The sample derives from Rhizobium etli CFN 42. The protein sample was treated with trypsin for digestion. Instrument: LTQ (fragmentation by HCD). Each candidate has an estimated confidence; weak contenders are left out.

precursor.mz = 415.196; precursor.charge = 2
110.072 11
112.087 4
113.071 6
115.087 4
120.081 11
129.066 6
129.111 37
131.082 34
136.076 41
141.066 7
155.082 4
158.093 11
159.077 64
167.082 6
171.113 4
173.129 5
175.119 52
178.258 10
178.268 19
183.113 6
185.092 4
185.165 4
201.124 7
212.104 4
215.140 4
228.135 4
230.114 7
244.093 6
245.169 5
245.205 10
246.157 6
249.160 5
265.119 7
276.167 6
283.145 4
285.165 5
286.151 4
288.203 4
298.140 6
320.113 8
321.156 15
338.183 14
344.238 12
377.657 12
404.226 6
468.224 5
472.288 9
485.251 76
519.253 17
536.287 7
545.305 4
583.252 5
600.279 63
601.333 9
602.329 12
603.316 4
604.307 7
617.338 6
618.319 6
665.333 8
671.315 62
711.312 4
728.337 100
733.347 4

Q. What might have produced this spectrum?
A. TGADFYR
Confidence: 99%

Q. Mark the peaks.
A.
y1: 175.119
y2: 338.183
y3: 485.251
y4: 600.279
y5: 671.315
y6: 728.337
b2: 159.077
b3: 230.114
y1-NH3: 158.093
y2-NH3: 321.156
y3-NH3: 468.224
y4-NH3: 583.252
y6-NH3: 711.312
b2-H2O: 141.066
b3-H2O: 212.104
a2: 131.082
int. GA: 129.066
int. GAD: 244.093
immonium R-NH3: 112.087
immonium F: 120.081
immonium Y: 136.076